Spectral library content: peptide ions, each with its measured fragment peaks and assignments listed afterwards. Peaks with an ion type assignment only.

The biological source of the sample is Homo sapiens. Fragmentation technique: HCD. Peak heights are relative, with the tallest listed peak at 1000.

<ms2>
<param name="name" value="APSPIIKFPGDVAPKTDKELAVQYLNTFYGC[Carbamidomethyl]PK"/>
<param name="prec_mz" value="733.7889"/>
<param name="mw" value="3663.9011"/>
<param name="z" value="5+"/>
<peak_mz>256.129 277.154 280.166 298.176 299.174 324.227 381.122 386.181 404.197 411.262 440.215 461.218 466.268 579.357 599.395 611.845 624.281 647.366 771.346 854.522 872.396 969.413 986.440 1053.078 1081.506 1082.498 1099.524 1123.616 1222.685 1245.567 1262.591 1293.730</peak_mz>
<intensity>216 61 53 85 54 57 68 51 116 59 60 510 69 88 82 62 1000 91 516 91 322 246 633 70 59 111 115 79 76 104 72 134</intensity>
<ann>"b3" "internal-YL" "internal-SPI-H2O" "internal-SPI" "internal-AVQ" "internal-PII" "internal-YGC[Carbamidomethyl]" "y6 2+" "y3" "internal-SPII" "internal-PGDVA" "y4" "b5" "b6" "internal-PIIKF" "b12 2+" "y5" "b13 2+" "y6" "b8" "y7" "y8-NH3" "y8" "b20 2+" "y9-H2O" "y9-NH3" "y9" "b11" "b12" "y10-NH3" "y10" "b13"</ann>
</ms2>
Assignment confidence: 99%